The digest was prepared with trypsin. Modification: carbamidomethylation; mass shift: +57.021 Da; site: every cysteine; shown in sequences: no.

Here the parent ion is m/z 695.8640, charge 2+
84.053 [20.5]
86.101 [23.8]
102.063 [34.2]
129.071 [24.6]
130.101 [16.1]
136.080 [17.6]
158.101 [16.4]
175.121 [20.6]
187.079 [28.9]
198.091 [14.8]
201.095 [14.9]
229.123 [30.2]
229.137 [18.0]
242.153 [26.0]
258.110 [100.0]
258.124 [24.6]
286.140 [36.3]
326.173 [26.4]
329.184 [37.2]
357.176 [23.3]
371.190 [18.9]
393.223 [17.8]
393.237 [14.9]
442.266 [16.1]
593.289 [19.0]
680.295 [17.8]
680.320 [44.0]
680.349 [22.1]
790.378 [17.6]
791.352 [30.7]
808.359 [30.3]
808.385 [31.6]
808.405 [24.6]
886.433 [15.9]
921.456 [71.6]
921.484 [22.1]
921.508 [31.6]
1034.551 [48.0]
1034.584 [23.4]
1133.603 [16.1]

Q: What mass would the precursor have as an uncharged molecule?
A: (m/z − 1.00728) × 2 = 1389.713 Da.

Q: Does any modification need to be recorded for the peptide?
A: Nope.

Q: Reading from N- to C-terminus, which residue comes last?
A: That is arginine (R).

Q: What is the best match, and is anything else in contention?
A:
1) IGEVALQSAEFAR (confident)

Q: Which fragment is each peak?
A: 175.121 [y1], 393.223 [y3], 593.289 [y5], 680.349 [y6], 808.385 [y7], 921.484 [y8], 229.123 [y2-NH3], 790.378 [y7-H2O], 791.352 [y7-NH3]

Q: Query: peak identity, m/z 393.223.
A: m/z 393.223 corresponds to y3, i.e. the last 3 residues (FAR), charge 1+.

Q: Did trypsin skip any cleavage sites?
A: Missed sites: 0.